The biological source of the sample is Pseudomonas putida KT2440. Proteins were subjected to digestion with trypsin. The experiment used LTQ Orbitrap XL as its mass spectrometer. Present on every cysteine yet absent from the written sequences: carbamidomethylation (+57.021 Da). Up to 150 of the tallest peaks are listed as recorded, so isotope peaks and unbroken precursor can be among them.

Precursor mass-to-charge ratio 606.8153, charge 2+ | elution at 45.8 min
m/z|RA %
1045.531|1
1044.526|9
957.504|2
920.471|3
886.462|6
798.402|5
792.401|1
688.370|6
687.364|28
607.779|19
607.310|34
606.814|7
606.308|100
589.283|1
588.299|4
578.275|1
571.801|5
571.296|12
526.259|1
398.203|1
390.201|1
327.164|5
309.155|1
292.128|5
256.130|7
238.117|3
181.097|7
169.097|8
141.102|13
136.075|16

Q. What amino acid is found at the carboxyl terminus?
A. Lysine, i.e. K.

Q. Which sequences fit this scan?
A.
1. APSAAQPSINEK | confident

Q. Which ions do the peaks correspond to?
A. 141.102 [a2] | 169.097 [b2] | 238.117 [b3-H2O] | 256.130 [b3] | 309.155 [b4-H2O] | 327.164 [b4] | 390.201 [y3] | 398.203 [b5] | 526.259 [b6] | 571.296 [y11^2] | 571.801 [y11^2 13C] | 606.814 [precursor^2] | 687.364 [y6] | 688.370 [y6 13C] | 798.402 [y7-NH3] | 886.462 [y8] | 957.504 [y9] | 1044.526 [y10] | 1045.531 [y10 13C]

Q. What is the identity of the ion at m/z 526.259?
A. The peak at m/z 526.259 is b6: the first 6 residues (APSAAQ), charge 1+.

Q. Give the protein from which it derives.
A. Protein GrpE (grpE, Q88DU1), residues 173 to 184.